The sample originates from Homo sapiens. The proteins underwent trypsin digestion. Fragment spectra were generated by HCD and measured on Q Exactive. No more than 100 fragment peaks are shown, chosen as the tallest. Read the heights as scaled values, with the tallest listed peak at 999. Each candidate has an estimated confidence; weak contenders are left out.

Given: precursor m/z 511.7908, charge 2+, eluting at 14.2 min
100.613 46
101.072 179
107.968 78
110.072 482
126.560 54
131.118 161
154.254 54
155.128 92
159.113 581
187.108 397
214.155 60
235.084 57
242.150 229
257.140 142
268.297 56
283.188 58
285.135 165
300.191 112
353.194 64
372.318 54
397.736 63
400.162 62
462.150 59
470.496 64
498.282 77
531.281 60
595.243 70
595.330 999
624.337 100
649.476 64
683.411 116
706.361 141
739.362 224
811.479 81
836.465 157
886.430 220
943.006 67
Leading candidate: SVLQPSQQK[+8.0142] (prob. 0.99)
Modified residues: a heavy SILAC label on K9
Formula: C37[13C]6H75N11[15N]2O15
Theoretical neutral mass: 1021.5648 Da
Precursor mass error: +2.2 ppm
Share of listed intensity explained: 55%
Cleavages seen: 6 of 8
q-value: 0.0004
Taxon: Homo sapiens
Stretches of unproven order: S1-V2, S6-Q7
Peak labels:
101.072  imm(Q)
155.128  y1
159.113  a2
187.108  b2
214.155  int LQ-CO
242.150  int LQ
283.188  y2
300.191  b3
353.194  y6-H2O++
498.282  y4
595.330  y5
706.361  y6-NH3
836.465  y7